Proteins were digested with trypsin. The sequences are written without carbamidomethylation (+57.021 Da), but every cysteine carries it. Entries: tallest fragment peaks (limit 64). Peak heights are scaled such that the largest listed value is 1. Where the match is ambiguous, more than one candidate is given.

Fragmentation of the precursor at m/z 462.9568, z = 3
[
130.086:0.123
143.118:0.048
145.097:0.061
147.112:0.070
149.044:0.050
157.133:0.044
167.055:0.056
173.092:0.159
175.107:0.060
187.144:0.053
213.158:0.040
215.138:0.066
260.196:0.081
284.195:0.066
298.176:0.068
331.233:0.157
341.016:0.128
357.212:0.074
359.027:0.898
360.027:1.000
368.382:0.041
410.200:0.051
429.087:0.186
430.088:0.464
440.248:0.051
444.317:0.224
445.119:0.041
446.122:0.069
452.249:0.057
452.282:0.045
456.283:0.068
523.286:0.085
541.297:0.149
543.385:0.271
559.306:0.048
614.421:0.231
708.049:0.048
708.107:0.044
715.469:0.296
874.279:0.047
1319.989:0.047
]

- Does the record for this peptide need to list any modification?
  Modifications to report: none.

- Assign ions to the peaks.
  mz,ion
715.469,y7
543.385,y5
614.421,y6
444.317,y4
331.233,y3
541.297,b6-H2O
130.086,y1-NH3
260.196,y2
357.212,LTAA internal
147.112,y1
298.176,b3-H2O
284.195,AVL internal
175.107,a2
559.306,b6

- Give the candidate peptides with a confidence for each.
  TTLTAAITAVLALK
Confidence: 0.99

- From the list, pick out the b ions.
  b6.

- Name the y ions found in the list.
  y1, y2, y3, y4, y5, y6 and y7.